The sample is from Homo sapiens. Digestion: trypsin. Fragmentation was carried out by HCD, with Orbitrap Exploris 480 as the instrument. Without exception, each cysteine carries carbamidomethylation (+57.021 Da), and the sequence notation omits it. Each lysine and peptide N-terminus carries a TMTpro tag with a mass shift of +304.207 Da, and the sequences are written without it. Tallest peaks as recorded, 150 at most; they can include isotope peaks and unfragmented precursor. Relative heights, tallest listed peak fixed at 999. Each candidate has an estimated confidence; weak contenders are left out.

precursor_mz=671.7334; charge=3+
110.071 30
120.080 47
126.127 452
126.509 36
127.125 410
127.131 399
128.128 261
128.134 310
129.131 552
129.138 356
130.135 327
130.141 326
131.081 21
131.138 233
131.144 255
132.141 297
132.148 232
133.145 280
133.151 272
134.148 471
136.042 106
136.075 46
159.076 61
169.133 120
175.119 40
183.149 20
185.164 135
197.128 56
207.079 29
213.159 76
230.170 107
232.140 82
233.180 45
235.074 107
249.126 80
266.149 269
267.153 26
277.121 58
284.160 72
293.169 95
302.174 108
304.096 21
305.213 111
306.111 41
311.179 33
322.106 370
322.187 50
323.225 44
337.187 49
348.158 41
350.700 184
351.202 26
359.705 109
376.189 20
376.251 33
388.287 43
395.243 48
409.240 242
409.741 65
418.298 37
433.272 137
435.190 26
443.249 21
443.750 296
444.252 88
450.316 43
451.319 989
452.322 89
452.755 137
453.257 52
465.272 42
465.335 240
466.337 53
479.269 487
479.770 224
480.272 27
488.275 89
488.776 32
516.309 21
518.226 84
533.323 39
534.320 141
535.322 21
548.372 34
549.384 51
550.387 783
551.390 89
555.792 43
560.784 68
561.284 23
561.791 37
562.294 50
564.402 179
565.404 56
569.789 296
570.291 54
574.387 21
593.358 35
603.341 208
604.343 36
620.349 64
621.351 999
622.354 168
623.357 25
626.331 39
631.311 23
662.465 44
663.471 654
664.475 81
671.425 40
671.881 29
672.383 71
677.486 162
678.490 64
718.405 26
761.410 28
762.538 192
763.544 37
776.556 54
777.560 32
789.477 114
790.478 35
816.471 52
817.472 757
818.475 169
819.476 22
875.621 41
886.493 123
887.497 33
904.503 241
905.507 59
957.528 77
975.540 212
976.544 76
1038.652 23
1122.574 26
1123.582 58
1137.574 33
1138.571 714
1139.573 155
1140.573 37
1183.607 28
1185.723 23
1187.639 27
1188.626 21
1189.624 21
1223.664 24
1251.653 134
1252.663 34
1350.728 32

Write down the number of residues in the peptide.
Residues: 13.

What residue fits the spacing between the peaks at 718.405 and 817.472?
The peaks are 99.067 apart, matching valine (V) with residue mass 99.068.

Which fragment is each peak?
126.127 (reporter), 127.125 (reporter), 127.131 (reporter), 128.128 (reporter), 128.134 (reporter), 129.131 (reporter), 129.138 (reporter), 130.135 (reporter), 130.141 (reporter), 131.081 (SA-CO internal), 131.138 (reporter), 131.144 (reporter), 132.141 (reporter), 132.148 (reporter), 133.145 (reporter), 133.151 (reporter), 134.148 (reporter), 159.076 (SA internal), 169.133 (PV-CO internal), 185.164 (LV-CO internal), 197.128 (PV internal), 207.079 (AM[Dioxidation]-CO internal), 213.159 (LV internal), 235.074 (AM[Dioxidation] internal), 249.126 (M[Dioxidation]L-CO internal), 266.149 (SPV-H2O internal), 267.153 (SPV-H2O internal iso1), 277.121 (M[Dioxidation]L internal), 284.160 (SPV internal), 304.096 (SAM[Dioxidation]-H2O internal), 305.213 (intact tag), 322.106 (SAM[Dioxidation] internal), 348.158 (AM[Dioxidation]L internal), 376.189 (M[Dioxidation]LV internal), 433.272 (b1), 435.190 (SAM[Dioxidation]L internal), 451.319 (y1), 452.322 (y1 iso1), 516.309 (b2-H2O), 518.226 (PVSAM[Dioxidation] internal), 534.320 (b2), 535.322 (b2 iso1), 550.387 (y2), 551.390 (y2 iso1), 593.358 (a3), 603.341 (b3-H2O), 604.343 (b3-H2O iso1), 621.351 (b3), 622.354 (b3 iso1), 623.357 (b3 iso2), 631.311 (PVSAM[Dioxidation]L internal), 663.471 (y3), 664.475 (y3 iso1), 718.405 (b4), 762.538 (y4), 763.544 (y4 iso1), 789.477 (a5), 790.478 (a5 iso1), 817.472 (b5), 818.475 (b5 iso1), 819.476 (b5 iso2), 875.621 (y5), 886.493 (b6-H2O), 887.497 (b6-H2O iso1), 904.503 (b6), 905.507 (b6 iso1), 957.528 (b7-H2O), 975.540 (b7), 976.544 (b7 iso1), 1038.652 (y6), 1138.571 (b8), 1139.573 (b8 iso1), 1140.573 (b8 iso2), 1223.664 (a9), 1251.653 (b9), 1252.663 (b9 iso1), 1350.728 (b10)

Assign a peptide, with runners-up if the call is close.
QTSPVSAM[Dioxidation]LVLVK [fairly high, 90%]

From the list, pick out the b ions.
b1, b2, b3, b4, b5, b6, b7, b8, b9 and b10.